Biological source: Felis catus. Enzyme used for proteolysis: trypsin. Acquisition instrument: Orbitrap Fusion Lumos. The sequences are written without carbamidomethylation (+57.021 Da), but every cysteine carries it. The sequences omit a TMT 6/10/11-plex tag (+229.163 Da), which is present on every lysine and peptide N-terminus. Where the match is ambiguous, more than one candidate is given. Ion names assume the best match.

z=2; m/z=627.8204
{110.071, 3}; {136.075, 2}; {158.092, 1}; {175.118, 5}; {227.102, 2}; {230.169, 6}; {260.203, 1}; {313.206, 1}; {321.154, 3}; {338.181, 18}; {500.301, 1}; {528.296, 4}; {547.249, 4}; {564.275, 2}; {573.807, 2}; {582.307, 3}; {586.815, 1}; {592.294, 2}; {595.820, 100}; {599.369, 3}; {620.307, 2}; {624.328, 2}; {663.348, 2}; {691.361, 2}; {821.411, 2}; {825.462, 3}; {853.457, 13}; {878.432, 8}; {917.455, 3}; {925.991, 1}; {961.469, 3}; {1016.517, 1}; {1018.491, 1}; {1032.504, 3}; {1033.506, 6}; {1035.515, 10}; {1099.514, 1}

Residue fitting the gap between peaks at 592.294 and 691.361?
The residue mass of valine (V) is 99.068, which matches the gap of 99.067.

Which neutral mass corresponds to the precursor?
1253.626 Da, found by subtracting 1.00728 from the m/z and multiplying the difference by 2.

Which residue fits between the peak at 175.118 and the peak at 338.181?
The peaks are 163.063 apart, matching tyrosine (Y) with residue mass 163.063.

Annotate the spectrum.
Imm-Y: 136.08
y1-NH3+: 158.09
y1+: 175.12
cleaved tag: 230.17
y2-NH3+: 321.15
y2+: 338.18
b4-CH4SO+: 528.30
y4-NH3+: 547.25
y4+: 564.28
b4+: 592.29
p-CH4SO++: 595.82
y5+: 663.35
b5+: 691.36
y7+: 821.41
b7-CH4SO+: 853.46
y8+: 878.43
b7+: 917.46
b8-CH4SO+: 1016.52

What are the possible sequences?
1. M(ox)GGTVPEYR [very high, 99%]

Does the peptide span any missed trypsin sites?
None.

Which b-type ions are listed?
b4, b5 and b7.